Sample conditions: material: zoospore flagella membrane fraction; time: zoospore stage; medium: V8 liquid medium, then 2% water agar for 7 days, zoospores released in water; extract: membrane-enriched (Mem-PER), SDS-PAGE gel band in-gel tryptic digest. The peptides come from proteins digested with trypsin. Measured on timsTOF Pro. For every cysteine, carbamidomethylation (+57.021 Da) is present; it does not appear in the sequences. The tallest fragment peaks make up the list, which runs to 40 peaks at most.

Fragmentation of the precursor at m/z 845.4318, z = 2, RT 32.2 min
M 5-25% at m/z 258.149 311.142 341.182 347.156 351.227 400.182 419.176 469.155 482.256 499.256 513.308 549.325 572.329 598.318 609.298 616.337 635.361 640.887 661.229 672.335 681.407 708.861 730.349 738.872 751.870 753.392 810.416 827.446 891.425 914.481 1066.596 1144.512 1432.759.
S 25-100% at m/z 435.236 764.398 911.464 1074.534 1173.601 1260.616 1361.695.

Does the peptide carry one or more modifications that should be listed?
Modifications to report: none.

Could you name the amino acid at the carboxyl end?
That is arginine (R).

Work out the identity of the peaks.
y3 +PYR = 435.24, y5 +SL = 635.36, y6 +E = 764.40, y7 +F = 911.46, y8 +Y = 1074.53, y9 +V = 1173.60, y10 +S = 1260.62, y11 +T = 1361.70, b3 +AVS = 258.15, b7 = 616.34, y11-H2O++ = 672.34, y13-NH3++ = 751.87, b6-H2O = 499.26, b7-H2O = 598.32, internal YF = 311.14, internal SATS = 347.16

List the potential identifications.
1) AVSATSVYFESLPYR (99%)

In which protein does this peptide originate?
Serine hydroxymethyltransferase (L914_03645, W2HF16), residues 148 to 162; number of other genes with the same peptide: 2.

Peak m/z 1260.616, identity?
For m/z 1260.616, the assignment is y10: the last 10 residues (SVYFESLPYR), charge 1+.

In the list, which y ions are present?
y3, y5, y6, y7, y8, y9, y10 and y11.